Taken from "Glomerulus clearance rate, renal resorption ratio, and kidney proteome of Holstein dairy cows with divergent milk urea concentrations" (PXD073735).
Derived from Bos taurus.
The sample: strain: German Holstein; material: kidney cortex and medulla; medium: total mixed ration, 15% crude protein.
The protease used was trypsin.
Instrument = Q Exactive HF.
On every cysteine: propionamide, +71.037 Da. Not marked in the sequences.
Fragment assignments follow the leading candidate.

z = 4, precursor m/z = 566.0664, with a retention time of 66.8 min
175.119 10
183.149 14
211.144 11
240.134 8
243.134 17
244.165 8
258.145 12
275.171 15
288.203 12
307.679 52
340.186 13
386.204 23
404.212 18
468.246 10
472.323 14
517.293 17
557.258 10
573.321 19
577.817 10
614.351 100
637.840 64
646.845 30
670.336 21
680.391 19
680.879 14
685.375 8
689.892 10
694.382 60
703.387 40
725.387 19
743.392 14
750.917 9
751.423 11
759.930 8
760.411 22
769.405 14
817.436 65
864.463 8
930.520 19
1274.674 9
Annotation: int(PI-CO) (183.149), int(PI) (211.144), int(EI) (243.134), y2-NH3 (258.145), y2 (275.171), y5^2 (307.679), int(LEP) (340.186), y3-H2O (386.204), y3 (404.212), int(PIEQ) (468.246), y4 (517.293), b10-H2O^2 (573.321), y5 (614.351), b11-H2O^2 (637.840), b11^2 (646.845), b12-H2O^2 (694.382), b12^2 (703.387), y6-H2O (725.387), y6 (743.392), b13-H2O^2 (750.917), b13-NH3^2 (751.423), b13^2 (759.930), b7-H2O (864.463), b11-H2O (1274.674)
Leading candidate: EPEKEIRPALELLEPIEQK, good
Modified residues: none | Elemental formula: C101H169N25O33 | Theoretical neutral mass: 2260.2315 Da | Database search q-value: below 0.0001 | Order not shown by the fragments: E1-E11, Q18-K19